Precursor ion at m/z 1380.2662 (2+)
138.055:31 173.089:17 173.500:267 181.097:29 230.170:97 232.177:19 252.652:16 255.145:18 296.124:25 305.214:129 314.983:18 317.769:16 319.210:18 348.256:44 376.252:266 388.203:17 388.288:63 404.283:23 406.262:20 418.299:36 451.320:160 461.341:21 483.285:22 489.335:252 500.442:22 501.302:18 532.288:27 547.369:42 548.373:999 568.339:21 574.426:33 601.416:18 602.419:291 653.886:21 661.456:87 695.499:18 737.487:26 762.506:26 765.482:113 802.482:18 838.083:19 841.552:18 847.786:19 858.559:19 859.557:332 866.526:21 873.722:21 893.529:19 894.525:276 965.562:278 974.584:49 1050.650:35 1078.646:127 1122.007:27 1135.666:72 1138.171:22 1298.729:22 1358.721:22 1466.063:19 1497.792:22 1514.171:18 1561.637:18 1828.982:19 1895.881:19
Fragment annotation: 451.320 (y(1)), 548.373 (y(2)), 661.456 (y(3)), 762.506 (y(4)), 859.557 (y(5)), 974.584 (y(6)), 376.252 (b(1)), 489.335 (b(2)), 602.419 (b(3)), 765.482 (b(4)), 894.525 (b(5)), 965.562 (b(6)), 1078.646 (b(7)), 1135.666 (b(8)), 1298.729 (b(9)), 841.552 (y(5)-H2O), 348.256 (a(1)), 461.341 (a(2)), 574.426 (a(3)), 737.487 (a(4)), 866.526 (a(5)), 1050.650 (a(7)), 305.214 (whole tag)
ID: (tmtpro)-ALLYEAIGYSETAVDPTLPK(tmtpro) (0.99)
Explained intensity: 75% | Bonds covered: 15 of 19 | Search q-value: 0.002

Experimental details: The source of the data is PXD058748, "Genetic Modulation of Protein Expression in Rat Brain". Material from Rattus norvegicus was analysed. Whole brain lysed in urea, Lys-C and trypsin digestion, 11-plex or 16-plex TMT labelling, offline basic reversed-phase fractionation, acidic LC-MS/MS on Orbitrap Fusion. Conditions of this sample: material: whole brain. The peptides result from digestion with trypsin. Spectra from Orbitrap Fusion, fragmentation method HCD.